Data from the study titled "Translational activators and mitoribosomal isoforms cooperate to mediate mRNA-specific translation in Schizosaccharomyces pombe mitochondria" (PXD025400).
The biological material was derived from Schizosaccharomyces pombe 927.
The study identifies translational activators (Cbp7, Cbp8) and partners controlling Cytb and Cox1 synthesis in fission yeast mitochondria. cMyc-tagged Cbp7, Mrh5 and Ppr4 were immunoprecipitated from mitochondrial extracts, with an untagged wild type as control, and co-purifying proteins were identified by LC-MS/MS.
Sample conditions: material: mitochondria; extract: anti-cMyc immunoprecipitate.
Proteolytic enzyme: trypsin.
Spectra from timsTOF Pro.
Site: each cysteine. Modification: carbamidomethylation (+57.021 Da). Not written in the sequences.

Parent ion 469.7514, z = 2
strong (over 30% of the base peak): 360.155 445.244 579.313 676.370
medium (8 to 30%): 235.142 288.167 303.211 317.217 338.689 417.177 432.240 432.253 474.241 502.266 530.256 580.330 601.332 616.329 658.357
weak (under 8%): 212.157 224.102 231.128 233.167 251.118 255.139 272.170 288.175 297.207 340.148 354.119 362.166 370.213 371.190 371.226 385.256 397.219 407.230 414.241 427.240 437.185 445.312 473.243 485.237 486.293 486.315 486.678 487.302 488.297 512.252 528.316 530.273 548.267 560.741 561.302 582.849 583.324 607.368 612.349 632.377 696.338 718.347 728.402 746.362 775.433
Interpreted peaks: y(3) (317.217), y(4) (432.240), y(5) (579.313), y(6) (676.370), y(6)++ (338.689), y(7) (775.433), y(4)-H2O (414.241), y(5)-H2O (561.302), y(6)-H2O (658.357), a(2) (235.142), PFD internal (360.155), PFDIG internal (530.256)
Matches:
1. YVPFDIGK: secure
Mods: none | Chemical formula: C46H67N9O12 | Calculated monoisotopic mass: 937.4909 Da | Backbone bonds with an ion: 5 of 7 | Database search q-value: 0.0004 | Protein match: Protein rer1 (rer1, Q10358) | Location: 171-178 | Taxon: Schizosaccharomyces pombe | Neutral mass: 937.488 Da